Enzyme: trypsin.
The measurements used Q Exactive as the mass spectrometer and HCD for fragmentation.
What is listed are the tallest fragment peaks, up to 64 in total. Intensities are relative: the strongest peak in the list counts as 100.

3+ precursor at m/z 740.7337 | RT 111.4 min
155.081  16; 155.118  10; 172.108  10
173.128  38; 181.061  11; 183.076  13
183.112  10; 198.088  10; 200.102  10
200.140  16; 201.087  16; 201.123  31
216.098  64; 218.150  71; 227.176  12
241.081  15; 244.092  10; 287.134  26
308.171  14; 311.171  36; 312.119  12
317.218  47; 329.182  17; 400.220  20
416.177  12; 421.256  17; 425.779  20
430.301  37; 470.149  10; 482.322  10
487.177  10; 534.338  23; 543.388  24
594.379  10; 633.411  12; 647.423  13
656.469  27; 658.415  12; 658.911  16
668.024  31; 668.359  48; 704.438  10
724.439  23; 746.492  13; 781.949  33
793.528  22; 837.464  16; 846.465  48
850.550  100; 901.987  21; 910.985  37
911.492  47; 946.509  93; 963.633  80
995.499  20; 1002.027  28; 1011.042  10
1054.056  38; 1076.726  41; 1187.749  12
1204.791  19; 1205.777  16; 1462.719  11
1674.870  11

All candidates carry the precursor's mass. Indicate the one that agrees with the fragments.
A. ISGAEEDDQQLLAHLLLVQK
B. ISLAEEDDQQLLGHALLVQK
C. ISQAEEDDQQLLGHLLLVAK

ISQAEEDDQQLLGHLLLVAK, option C. The matched b and y ions number 6 for A, 2 for B and 22 for C.

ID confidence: high
Interpreted peaks: y(2)+ +AK at 218.150, y(3)+ +V at 317.218, y(4)+ +L at 430.301, y(5)+ +L at 543.388, y(6)+ +L at 656.469, y(7)+ +H at 793.528, y(8)+ +G at 850.550, y(8)++ at 425.779, y(9)+ +L at 963.633, y(9)++ at 482.322, y(10)+ +L at 1076.726, y(11)+ +Q at 1204.791, y(13)++ +DQ at 724.439, y(14)++ +D at 781.949, y(15)++ +E at 846.465, y(16)++ +E at 910.985, y(17)++ +A at 946.509, y(19)++ +SQ at 1054.056, b(2)+ +IS at 201.123, b(3)+ +Q at 329.182, b(4)+ +A at 400.220, b(18)++ at 1002.027, y(2)-H2O+ at 200.140, y(11)-NH3+ at 1187.749, y(11)-NH3++ at 594.379, y(12)-NH3++ at 658.415, y(15)-H2O++ at 837.464, y(16)-H2O++ at 901.987, b(2)-H2O+ at 183.112, b(3)-H2O+ at 311.171, a(2)+ at 173.128, int(QA-CO) at 172.108, int(AE-H2O) at 183.076, int(SQ-H2O) at 198.088, int(QA) at 200.102, int(AE) at 201.087, int(SQ) at 216.098, int(LL) at 227.176, int(DQ) at 244.092, int(SQA) at 287.134, int(LGH) at 308.171, int(SQAE) at 416.177, int(LLGH) at 421.256, int(DDQQ) at 487.177, y(12)-NH3++ 13C at 658.911, y(16)++ 13C at 911.492